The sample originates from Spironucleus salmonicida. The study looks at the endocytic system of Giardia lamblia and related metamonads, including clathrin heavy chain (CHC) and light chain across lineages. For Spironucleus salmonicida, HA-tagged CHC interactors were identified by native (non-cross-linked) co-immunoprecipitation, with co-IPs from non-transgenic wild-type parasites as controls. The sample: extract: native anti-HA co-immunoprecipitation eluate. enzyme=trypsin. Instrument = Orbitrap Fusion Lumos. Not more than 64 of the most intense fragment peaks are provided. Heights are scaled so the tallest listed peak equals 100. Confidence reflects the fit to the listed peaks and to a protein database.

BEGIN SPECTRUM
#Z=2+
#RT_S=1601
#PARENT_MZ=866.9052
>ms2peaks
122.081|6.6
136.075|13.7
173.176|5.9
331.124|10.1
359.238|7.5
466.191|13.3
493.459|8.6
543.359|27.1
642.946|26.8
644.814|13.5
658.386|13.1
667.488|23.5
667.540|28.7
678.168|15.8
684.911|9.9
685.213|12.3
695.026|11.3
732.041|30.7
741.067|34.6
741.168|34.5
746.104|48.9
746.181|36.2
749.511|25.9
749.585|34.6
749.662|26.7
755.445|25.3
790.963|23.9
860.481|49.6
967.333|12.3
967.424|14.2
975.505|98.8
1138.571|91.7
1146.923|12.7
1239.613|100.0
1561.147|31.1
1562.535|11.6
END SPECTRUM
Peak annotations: 136.075 (imm Y), 331.124 (b4), 359.238 (y3), 543.359 (y5), 658.386 (y6), 860.481 (y8), 975.505 (y9), 1138.571 (y10), 1239.613 (y11)
Putative peptide: TDGGYTYDTTDLAAIR
Confidence in the match: 99%
PTMs: none; Calculated monoisotopic mass: 1731.7952 Da; Error: +0.4 ppm; Intensity explained: 42%; Backbone bonds with an ion: 8 of 15; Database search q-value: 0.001; Measured neutral mass: 1731.796 Da